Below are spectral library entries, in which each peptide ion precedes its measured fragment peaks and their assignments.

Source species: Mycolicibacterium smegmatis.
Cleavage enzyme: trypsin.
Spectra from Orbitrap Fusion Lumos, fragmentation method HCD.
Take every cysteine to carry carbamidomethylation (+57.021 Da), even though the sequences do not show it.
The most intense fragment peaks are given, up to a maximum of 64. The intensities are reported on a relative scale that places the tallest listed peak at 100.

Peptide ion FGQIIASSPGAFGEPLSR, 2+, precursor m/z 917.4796
170.282 1
175.118 5 y1
178.209 2
186.086 7 internal-GQ
199.180 3 internal-II-CO
205.096 7 b2
214.154 4
222.123 7
227.174 5 internal-II
261.158 5
299.170 10 internal-GQI
305.161 4 a3
333.154 72 b3
338.206 3
370.209 3
385.150 3
401.216 14
412.255 5 internal-GQII
418.243 19 a4
446.238 30 b4
472.286 33 y4
500.248 6
514.299 7
517.275 9
531.326 8 a5
559.322 8 b5
585.336 6
601.328 4 y5
602.290 3
602.366 3 a6
630.359 6 b6
658.349 14 y6
786.408 5 b8-H2O
797.422 2
804.419 4 b8
805.417 12 y7
876.451 3 y8
933.478 6 y9
951.488 2
1022.518 3
1030.527 100 y10
1117.558 34 y11
1168.568 3
1204.590 51 y12
1257.621 5 y13-H2O
1275.626 68 y13
1388.711 33 y14
1501.795 3 y15
1502.794 4 y15 isotope
Match probability: 99%

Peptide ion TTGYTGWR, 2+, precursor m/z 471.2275
96.731 5
99.364 5
129.102 13
130.086 46
136.075 25 immonium Y
157.097 17
175.107 50 a2
185.091 12 b2-H2O
203.102 26 b2
223.107 33
228.919 7
269.475 8
342.854 8
418.219 11 y3
440.206 12
519.266 36 y4
534.024 9
579.320 9
682.328 13 y5
739.350 100 y6
840.394 13 y7
Match probability: 99%